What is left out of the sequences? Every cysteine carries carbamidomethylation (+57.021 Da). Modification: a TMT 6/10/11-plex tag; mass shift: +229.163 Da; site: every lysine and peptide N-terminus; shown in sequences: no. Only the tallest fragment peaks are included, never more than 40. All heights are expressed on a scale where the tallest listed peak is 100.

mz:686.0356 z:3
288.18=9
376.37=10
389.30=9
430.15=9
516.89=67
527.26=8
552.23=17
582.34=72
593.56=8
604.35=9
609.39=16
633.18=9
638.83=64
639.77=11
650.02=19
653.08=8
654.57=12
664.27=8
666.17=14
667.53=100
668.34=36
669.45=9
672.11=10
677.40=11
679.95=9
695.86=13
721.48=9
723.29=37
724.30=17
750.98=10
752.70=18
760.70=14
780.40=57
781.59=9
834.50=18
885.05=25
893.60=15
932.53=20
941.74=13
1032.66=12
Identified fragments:
288.18 → y2 +IR
389.30 → y3 +T
552.23 → y4 +Y
609.39 → y5 +G
666.17 → y6 +G
723.29 → y7 +G
780.40 → y8 +G
893.60 → y9 +L
1032.66 → b7
516.89 → b7++
582.34 → b8++ +M
638.83 → b9++ +L
667.53 → b10++ +G
695.86 → b11++ +G
834.50 → b14++ +GGY
885.05 → b15++ +T
941.74 → b16++ +I
932.53 → b16-H2O++
724.30 → y7 M+1
781.59 → y8 M+1
Top hit: SFNLPMLMLGGGGYTIR
Estimated probability: 0.99
Mods: only the fixed ones; Elemental formula: C90[13C]4H151N22[15N]O24S2; Error: +0.1 ppm; Intensity explained: 72%; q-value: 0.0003; Protein's organism: Homo sapiens; Neutral mass: 2055.085 Da

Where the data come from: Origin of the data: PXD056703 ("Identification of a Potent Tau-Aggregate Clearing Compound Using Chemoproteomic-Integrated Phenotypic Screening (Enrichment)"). Derived from Homo sapiens. Experimental condition: strain: SH-SY5Y; material: cell lysate; extract: streptavidin enrichment of probe-labelled proteins. Protein digestion was performed with trypsin. Which instrument and fragmentation? Orbitrap Fusion Lumos and CID. Low-resolution MS/MS; allow 0.5 m/z on fragment masses.